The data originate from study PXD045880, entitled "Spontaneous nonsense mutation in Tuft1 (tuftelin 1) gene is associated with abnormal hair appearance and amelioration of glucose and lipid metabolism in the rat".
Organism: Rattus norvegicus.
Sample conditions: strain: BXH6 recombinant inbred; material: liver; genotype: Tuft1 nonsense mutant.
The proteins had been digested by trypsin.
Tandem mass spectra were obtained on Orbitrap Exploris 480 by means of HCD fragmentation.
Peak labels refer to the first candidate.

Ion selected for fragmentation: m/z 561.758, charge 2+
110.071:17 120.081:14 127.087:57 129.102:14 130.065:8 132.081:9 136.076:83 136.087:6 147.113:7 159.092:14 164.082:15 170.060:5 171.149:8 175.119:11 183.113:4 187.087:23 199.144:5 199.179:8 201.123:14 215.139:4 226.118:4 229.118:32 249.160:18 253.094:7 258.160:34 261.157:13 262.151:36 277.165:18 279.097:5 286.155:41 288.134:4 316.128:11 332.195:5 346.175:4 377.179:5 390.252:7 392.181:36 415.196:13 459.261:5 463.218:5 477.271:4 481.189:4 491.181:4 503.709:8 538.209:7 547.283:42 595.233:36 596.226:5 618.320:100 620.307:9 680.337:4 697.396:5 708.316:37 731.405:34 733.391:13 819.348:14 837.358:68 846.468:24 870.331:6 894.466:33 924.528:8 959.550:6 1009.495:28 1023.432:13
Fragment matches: 147.113 y1; 261.157 y2; 332.195 y3; 481.189 y4; 538.209 y5; 595.233 y6; 708.316 y7; 837.358 y8; 1023.432 y9; 286.155 b2; 415.196 b3; 129.102 y1-H2O; 819.348 y8-H2O; 503.709 y9-NH3++; 258.160 a2; 159.092 W immonium
Top candidate: VWELGGC[Methylthio]ANK 0.99
Modified residues: methylthio (MMTS) blocking on C7 | Intensity explained: 29% | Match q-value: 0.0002 | Protein's organism: Rattus norvegicus | Precursor neutral mass: 1121.501 Da
Likely interfering peptide: IDYIAGLDSR [z=2] - 175.119 y1; 229.118 b2; 262.151 y2; 377.179 y3; 392.181 b3; 547.283 y5; 618.320 y6; 731.405 y7; 894.466 y8; 1009.495 y9